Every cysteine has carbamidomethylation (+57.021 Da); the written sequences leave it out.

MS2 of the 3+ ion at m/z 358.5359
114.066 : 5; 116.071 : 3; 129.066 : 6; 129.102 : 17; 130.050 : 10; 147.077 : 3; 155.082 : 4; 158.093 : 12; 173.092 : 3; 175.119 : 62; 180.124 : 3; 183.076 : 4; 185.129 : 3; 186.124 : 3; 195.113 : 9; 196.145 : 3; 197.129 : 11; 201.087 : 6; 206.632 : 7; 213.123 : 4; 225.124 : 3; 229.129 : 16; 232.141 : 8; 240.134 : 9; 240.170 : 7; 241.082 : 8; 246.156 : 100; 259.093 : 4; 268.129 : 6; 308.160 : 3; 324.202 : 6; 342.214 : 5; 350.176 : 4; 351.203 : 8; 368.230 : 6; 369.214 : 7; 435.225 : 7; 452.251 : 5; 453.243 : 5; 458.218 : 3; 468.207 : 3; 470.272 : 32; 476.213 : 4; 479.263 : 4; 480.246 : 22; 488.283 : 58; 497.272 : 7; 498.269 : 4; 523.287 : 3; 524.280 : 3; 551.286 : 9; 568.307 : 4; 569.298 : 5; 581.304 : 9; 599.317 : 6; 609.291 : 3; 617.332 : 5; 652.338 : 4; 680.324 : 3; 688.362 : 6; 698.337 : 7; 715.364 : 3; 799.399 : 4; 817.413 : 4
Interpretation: KKEAEELAR
Conf.: 99%
Could also be: none found
Chemical formula: C45H80N14O16
Precursor mass error: -1.7 ppm
Share of listed intensity explained: 65%
Bond coverage: 7 of 8
From protein: STAM-binding protein (STAMBP, O95630)
Protein positions: 126-134
Measured neutral mass: 1072.586 Da
Order taken from the database: none
Labelled peaks: 129.102 -> b2(2+) | 158.093 -> y1-17 | 173.092 -> internal-EA-28 | 175.119 -> y1 | 180.124 -> y3(2+) | 183.076 -> internal-EA-18 | 185.129 -> internal-LA | 201.087 -> internal-EA | 229.129 -> y2-17 | 240.170 -> b2-17 | 241.082 -> internal-EE-18 | 246.156 -> y2 | 259.093 -> internal-EE | 342.214 -> y3-17 | 368.230 -> b3-18 | 369.214 -> b3-17 | 470.272 -> y4-18 | 488.283 -> y4 | 568.307 -> b5-18 | 569.298 -> b5-17 | 599.317 -> y5-18 | 617.332 -> y5 | 688.362 -> y6 | 698.337 -> b6-17 | 715.364 -> b6 | 799.399 -> y7-18 | 817.413 -> y7

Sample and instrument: The specimen is from Homo sapiens. Peptides were generated by digestion with trypsin. Precursors were fragmented using HCD.